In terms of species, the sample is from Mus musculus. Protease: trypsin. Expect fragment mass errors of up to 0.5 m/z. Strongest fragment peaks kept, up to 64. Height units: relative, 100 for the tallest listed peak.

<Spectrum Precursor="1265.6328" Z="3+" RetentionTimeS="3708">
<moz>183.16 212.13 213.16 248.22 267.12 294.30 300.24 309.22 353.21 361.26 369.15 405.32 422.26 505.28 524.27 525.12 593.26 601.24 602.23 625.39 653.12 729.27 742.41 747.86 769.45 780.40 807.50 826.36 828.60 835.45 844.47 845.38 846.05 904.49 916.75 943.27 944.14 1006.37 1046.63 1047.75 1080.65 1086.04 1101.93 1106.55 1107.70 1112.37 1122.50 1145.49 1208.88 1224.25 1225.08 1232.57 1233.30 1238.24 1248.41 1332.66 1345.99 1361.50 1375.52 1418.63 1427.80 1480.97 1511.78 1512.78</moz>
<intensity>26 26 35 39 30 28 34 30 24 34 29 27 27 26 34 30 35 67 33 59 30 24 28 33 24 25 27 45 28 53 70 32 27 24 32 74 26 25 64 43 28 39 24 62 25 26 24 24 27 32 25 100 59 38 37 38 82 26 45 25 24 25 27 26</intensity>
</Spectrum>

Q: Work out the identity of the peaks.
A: 248.22 y2 +TK; 361.26 y3 +L; 524.27 y4 +Y; 625.39 y5 +T; 835.45 y7 +PI; 1046.63 y9 +PN; 1232.57 y23^2; 1233.30 y33^3; 213.16 b2 +PD; 300.24 b3 +S; 601.24 b5 +WD; 729.27 b6 +K; 844.47 b7 +D; 1106.55 b9 +VY; 1332.66 b11 +PE; 807.50 b14^2 +PPS; 1112.37 b20^2; 1375.52 b25^2; 1480.97 b27^2 +PN; 826.36 b7-H2O; 602.23 b5 iso1; 845.38 b7 iso1; 1047.75 y9 iso1; 1107.70 b9 iso1

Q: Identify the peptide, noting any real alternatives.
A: PDSWDKDVYPEPPSRTPAPSPQTSLPNPITYLTK
Confidence: 99%

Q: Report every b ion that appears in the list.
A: b2, b3, b5, b6, b7, b9, b11, b14, b20, b25 and b27.

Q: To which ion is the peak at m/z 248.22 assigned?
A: The ion y2 accounts for m/z 248.22: the last 2 residues (TK), charge 1+.

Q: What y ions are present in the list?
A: y2, y3, y4, y5, y7, y9, y23 and y33.

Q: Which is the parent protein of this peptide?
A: NADH dehydrogenase [ubiquinone] 1 beta subcomplex subunit 10 (Ndufb10, Q9DCS9), residues 2 to 35.